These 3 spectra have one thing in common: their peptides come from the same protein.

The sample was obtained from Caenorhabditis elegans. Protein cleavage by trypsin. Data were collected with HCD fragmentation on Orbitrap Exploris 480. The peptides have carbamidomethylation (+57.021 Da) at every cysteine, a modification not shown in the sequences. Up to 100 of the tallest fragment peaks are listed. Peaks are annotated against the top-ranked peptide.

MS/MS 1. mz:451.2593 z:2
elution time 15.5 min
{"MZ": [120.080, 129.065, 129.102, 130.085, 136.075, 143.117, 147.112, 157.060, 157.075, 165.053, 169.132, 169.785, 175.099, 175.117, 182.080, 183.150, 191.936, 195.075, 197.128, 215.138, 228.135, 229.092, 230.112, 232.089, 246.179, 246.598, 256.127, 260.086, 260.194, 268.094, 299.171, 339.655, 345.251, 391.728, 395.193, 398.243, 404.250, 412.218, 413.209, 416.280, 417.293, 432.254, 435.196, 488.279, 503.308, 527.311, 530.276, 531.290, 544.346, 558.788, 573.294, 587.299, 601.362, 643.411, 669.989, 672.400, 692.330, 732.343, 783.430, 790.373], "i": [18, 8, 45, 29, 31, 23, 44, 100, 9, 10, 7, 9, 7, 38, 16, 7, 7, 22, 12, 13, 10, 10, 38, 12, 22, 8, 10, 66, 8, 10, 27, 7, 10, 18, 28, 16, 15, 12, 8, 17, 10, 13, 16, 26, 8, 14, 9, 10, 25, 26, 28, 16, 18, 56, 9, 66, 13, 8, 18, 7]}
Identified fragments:
147.112,y1
260.194,y2
488.279,y4
601.362,y5
672.400,y6
230.112,b2
129.102,y1-H2O
130.085,y1-NH3
783.430,y7-NH3
299.171,int AIN
413.209,int AINN
Proposed peptide: TQAINNLK
Assignment confidence: 0.98

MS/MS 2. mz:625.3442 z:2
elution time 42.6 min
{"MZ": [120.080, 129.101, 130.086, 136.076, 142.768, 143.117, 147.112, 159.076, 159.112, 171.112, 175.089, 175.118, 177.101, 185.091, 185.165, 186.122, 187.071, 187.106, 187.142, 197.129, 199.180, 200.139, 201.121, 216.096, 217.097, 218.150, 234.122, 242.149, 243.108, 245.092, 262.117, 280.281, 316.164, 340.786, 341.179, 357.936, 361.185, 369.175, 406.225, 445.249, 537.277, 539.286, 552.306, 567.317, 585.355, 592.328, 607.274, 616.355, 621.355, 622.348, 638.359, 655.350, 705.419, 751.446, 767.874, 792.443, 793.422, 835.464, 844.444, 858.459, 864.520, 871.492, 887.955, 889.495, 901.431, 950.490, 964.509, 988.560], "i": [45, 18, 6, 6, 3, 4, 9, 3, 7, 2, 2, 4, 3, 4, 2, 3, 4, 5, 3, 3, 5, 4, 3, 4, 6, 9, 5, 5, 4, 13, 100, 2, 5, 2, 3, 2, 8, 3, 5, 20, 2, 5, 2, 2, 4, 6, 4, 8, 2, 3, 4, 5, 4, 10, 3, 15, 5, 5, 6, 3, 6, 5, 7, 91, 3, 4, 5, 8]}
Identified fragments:
147.112,y1
218.150,y2
406.225,y4
592.328,y6
705.419,y7
792.443,y8
889.495,y9
445.249,y9++
988.560,y10
262.117,b2
361.185,b3
844.444,b8
129.101,y1-H2O
130.086,y1-NH3
200.139,y2-H2O
201.121,y2-NH3
871.492,y9-H2O
245.092,b2-NH3
234.122,a2
159.076,int SA
159.112,int SV-CO
185.091,int PS
187.106,int SV
197.129,int VP
120.080,F immonium
Proposed peptide: FNVPSLSVTSAK
Assignment confidence: 0.99

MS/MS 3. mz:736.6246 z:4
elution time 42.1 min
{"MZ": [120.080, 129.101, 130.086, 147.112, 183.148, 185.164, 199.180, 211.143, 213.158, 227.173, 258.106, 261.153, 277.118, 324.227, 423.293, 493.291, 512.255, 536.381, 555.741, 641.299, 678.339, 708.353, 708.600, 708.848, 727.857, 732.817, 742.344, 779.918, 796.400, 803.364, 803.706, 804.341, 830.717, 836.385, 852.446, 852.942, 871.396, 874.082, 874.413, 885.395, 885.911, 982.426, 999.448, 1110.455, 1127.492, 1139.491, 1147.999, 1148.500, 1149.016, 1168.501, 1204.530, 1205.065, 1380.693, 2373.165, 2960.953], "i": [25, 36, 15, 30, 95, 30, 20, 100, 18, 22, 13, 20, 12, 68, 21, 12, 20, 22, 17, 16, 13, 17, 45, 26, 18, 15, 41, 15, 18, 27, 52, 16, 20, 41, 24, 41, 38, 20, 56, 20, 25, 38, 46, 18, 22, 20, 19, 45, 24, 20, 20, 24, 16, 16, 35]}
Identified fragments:
147.112,y1
261.153,y2
512.255,y4
641.299,y5
742.344,y6
871.396,y7
999.448,y8
1127.492,y9
1147.999,y20++
1204.530,y21++
803.364,y21+++
836.385,y22+++
874.082,y23+++
708.353,y25++++
211.143,b2
324.227,b3
536.381,b5
852.446,b16++
129.101,y1-H2O
130.086,y1-NH3
982.426,y8-NH3
1110.455,y9-NH3
555.741,y9-NH3++
1139.491,y20-NH3++
183.148,a2
185.164,int LV-CO
199.180,int IL-CO
213.158,int LV
227.173,int IL
258.106,int QE
423.293,int PILV
708.600,y25++++ 13C
708.848,y25++++ 13C2
803.706,y21+++ 13C
852.942,b16++ 13C
874.413,y23+++ 13C
1148.500,y20++ 13C
Proposed peptide: LPILVISEGDHPTTTEIQQETENHNK
Assignment confidence: 0.99

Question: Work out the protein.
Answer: Kinase suppressor of Ras A (ksr-1, G5EFD2).

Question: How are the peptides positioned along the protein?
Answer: TQAINNLK (28-35), FNVPSLSVTSAK (177-188), LPILVISEGDHPTTTEIQQETENHNK (367-392).

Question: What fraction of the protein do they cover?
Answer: Covered residues: 46/771 (6%).